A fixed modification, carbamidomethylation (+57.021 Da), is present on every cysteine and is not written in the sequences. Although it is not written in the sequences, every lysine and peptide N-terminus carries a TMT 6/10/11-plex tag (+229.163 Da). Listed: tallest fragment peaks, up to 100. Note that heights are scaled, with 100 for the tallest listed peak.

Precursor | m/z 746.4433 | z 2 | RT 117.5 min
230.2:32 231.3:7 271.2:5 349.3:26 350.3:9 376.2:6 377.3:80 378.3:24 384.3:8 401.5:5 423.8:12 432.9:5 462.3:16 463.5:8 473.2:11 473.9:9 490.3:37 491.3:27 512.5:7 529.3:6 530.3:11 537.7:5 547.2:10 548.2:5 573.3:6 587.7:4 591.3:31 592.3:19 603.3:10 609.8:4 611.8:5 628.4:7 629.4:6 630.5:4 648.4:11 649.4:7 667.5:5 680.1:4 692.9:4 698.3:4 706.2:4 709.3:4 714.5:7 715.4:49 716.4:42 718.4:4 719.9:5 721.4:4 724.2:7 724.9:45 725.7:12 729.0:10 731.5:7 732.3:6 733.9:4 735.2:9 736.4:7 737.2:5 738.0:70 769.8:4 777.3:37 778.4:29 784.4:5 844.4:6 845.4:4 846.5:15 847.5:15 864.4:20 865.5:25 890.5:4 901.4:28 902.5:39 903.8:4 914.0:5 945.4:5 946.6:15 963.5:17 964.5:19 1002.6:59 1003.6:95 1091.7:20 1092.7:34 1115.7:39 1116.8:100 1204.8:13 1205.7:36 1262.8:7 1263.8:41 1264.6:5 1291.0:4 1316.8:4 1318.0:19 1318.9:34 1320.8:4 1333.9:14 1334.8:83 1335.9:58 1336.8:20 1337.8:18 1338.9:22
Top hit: FITGESVQLLR
ID confidence: 0.99
Mods: only the fixed ones | Molecular formula: C65[13C]4H115N16[15N]O19 | Theoretical neutral mass: 1490.8660 Da | Error: +4.1 ppm | Matched intensity: 32% | Source protein: Endoplasmin (PAPYR_2601, A0ABQ8UPP2) | Location: 534-544 | Species: Paratrimastix pyriformis | Precursor neutral mass: 1490.872 Da | Specificity: one end was not made by the enzyme | Order taken from the database: none
Annotation:
271.2  y(2)-NH3
349.3  a(1) or y(6)-H2O^2+
377.3  b(1)
378.3  b(1) M+1
384.3  y(3)-NH3
462.3  a(2)
490.3  b(2)
529.3  y(4)
573.3  b(3)-H2O
591.3  b(3)
628.4  y(5)
648.4  b(4)
698.3  y(6)-NH3
715.4  y(6)
777.3  b(5)
844.4  y(7)
846.5  b(6)-H2O
864.4  b(6)
901.4  y(8)
945.4  b(7)-H2O
963.5  b(7)
1002.6  y(9)
1091.7  b(8)
1115.7  y(10)
1204.8  b(9)
1318.0  b(10)

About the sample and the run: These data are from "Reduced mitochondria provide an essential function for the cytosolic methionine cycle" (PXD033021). The sample under study is from Paratrimastix pyriformis. The study maps the subcellular proteome of the free-living anaerobic flagellate Paratrimastix pyriformis, which has reduced mitochondria, using LOPIT. Differential centrifugation fractions were TMT-labelled, pooled into one multiplex and split into high-pH reversed-phase fractions, to assign proteins to organelles including those of one-carbon folate metabolism. Sample details: material: cells; tmt channels: differential centrifugation subcellular fractions (LOPIT). Proteins were subjected to digestion with trypsin. The mass spectrometer used was Orbitrap Fusion, with CID as the fragmentation method. The fragment scans are low resolution (about ±0.5 m/z).